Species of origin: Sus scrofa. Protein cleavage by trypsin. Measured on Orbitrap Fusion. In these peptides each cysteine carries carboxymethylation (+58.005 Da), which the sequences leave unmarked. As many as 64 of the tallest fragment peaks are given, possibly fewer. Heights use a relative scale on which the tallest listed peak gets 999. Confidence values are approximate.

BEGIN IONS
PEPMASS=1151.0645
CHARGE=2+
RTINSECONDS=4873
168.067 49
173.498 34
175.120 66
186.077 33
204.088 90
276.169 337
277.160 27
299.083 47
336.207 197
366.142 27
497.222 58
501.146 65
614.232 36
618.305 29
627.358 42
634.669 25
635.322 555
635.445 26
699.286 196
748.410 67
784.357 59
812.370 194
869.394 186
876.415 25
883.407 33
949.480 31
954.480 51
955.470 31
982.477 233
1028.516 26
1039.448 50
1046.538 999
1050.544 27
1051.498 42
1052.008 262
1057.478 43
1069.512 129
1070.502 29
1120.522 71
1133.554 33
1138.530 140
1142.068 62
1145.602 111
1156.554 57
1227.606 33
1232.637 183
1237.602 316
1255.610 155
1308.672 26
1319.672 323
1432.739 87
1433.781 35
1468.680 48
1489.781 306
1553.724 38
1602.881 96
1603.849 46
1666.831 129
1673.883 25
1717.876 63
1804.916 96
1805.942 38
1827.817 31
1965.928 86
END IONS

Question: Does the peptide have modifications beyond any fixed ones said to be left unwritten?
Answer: No modification to report.

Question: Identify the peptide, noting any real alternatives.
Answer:
1. VVHCSDLGLSSVPSNIPFDTR (prob. 99%)

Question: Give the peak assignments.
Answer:
175.120: y(1)+
276.169: y(2)+
299.083: int. HC
336.207: b(3)+
497.222: b(4)+
501.146: int. HCSD
618.305: y(5)-NH3+
635.322: y(5)+
699.286: b(6)+
748.410: y(6)+
812.370: b(7)+
869.394: b(8)+
949.480: y(8)+
954.480: a(9)+
982.477: b(9)+
1028.516: y(9)-H2O+
1046.538: y(9)+
1051.498: b(10)-H2O+
1052.008: y(19)++
1069.512: b(10)+
1138.530: b(11)-H2O+
1142.068: precursor-H2O++
1145.602: y(10)+
1156.554: b(11)+
1232.637: y(11)+
1237.602: b(12)-H2O+
1255.610: b(12)+
1319.672: y(12)+
1432.739: y(13)+
1489.781: y(14)+
1553.724: b(15)+
1602.881: y(15)+
1666.831: b(16)+
1717.876: y(16)+
1804.916: y(17)+
1965.928: y(18)+

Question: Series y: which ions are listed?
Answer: y1, y2, y5, y6, y8, y9, y10, y11, y12, y13, y14, y15, y16, y17, y18 and y19.